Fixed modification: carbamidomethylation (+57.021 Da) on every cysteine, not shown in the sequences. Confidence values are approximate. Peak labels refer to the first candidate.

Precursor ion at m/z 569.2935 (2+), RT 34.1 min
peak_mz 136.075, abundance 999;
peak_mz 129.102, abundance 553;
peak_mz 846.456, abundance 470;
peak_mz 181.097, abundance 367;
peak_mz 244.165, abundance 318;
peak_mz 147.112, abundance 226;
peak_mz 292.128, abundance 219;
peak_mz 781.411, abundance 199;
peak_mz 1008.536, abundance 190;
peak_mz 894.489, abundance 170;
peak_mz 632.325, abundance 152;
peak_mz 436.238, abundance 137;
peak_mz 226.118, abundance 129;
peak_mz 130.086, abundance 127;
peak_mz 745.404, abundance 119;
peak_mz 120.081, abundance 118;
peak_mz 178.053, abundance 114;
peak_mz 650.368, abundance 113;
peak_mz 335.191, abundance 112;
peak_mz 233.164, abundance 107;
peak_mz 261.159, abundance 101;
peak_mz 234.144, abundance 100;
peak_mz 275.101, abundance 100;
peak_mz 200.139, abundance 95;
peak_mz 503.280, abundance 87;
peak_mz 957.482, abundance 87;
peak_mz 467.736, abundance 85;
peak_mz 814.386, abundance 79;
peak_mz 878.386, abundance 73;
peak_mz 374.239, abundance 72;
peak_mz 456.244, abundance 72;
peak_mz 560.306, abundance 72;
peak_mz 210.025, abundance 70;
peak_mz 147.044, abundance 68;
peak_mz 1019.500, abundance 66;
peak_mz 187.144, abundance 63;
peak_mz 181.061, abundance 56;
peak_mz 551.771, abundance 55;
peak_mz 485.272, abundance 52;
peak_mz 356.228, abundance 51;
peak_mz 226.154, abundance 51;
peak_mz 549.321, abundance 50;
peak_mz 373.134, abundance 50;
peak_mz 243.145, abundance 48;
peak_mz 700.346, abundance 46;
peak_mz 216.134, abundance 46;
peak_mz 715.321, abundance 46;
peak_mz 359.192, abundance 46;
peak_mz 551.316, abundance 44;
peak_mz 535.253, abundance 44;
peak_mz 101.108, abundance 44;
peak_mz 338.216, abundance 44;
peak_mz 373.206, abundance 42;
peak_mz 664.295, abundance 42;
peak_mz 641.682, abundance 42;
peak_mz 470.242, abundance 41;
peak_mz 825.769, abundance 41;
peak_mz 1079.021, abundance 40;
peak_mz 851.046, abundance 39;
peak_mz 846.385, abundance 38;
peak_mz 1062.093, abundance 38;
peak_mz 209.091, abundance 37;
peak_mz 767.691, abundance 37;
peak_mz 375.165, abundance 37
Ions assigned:
- 147.112: y1
- 374.239: y3
- 503.280: y4
- 632.325: y5
- 745.404: y6
- 373.206: y6++
- 846.456: y7
- 292.128: b2
- 878.386: b7
- 129.102: y1-H2O
- 130.086: y1-NH3
- 356.228: y3-H2O
- 485.272: y4-H2O
- 957.482: y8-NH3
- 275.101: b2-NH3
- 375.165: b3-H2O
- 373.134: int(EEN)
- 101.108: imm. K
- 136.075: imm. Y
Likeliest peptide: YQTIEENIK
Conf.: almost certain, 99%
Competing matches: none found
Modified residues: none | Elemental formula: C50H80N12O18 | Calculated mass: 1136.5714 Da | Share of listed intensity explained: 48% | Bonds covered: 7 of 8 | Measured neutral mass: 1136.572 Da

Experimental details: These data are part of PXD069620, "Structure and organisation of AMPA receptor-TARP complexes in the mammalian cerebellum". This sample is of Sus scrofa domesticus origin. Sample conditions: material: cerebellar synaptosome AMPA receptor complexes; treatment: GluA4 nanobody (Nb74) pull-down. The peptides come from proteins digested with trypsin. The measurements used Q Exactive Plus as the mass spectrometer and HCD for fragmentation.